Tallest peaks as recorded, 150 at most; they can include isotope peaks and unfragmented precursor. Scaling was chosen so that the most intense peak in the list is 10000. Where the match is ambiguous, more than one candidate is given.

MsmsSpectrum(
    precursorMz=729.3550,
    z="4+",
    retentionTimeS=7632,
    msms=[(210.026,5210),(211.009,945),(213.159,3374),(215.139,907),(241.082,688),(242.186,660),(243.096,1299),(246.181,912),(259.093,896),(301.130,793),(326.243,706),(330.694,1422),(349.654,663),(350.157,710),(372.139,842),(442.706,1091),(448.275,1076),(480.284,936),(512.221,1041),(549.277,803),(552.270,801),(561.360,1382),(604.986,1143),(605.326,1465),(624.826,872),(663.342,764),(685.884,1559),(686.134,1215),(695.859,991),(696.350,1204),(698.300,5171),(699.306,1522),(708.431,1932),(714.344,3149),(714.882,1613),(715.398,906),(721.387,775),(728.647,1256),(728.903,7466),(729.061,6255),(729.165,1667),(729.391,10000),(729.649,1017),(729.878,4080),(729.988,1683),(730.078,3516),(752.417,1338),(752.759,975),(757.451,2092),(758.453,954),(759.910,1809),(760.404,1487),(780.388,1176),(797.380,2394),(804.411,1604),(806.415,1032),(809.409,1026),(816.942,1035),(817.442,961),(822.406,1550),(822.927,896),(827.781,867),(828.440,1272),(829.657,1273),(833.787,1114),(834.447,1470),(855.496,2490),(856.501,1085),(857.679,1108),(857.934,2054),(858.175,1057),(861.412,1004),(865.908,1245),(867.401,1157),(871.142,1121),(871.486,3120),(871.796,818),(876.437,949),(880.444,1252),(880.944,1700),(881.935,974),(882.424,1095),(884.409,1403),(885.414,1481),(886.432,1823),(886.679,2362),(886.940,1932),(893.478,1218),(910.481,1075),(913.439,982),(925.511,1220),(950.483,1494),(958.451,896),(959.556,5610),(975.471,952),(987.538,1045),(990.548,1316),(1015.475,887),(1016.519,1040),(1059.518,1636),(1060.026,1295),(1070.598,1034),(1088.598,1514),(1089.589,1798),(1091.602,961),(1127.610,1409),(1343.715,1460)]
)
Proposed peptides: {"HYGPGWVSMANAGKDTN(+0.98)GSQFFITTVK": 0.90}
PTMs: deamidation on N17
Theoretical neutral mass: 2913.3756 Da
Mass error: +5.2 ppm
Intensity explained: 20%
Cleavages seen: 15 of 26
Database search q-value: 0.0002
Order not fixed by the main ion series: H1-Y2, G3-G5, A10-N11, G13-N17, S19-Q20, V26-K27
Peak identities:
* 246.181 = y2+
* 448.275 = y4+
* 561.360 = y5+
* 708.431 = y6+
* 855.496 = y7+
* 1070.598 = y9+
* 1127.610 = y10+
* 822.406 = y15++
* 857.934 = y16++
* 950.483 = y18++
* 1059.518 = y20++
* 301.130 = b2+
* 512.221 = b5+
* 698.300 = b6+
* 349.654 = b6++
* 797.380 = b7+
* 884.409 = b8+
* 442.706 = b8++
* 663.342 = y12-H2O++
* 699.306 = b6+ M+1
* 856.501 = y7+ M+1
* 885.414 = b8+ M+1
* 1060.026 = y20++ M+1

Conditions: Species in the dataset: Homo sapiens and Mus musculus. The protease used was trypsin. The instrument was Q Exactive.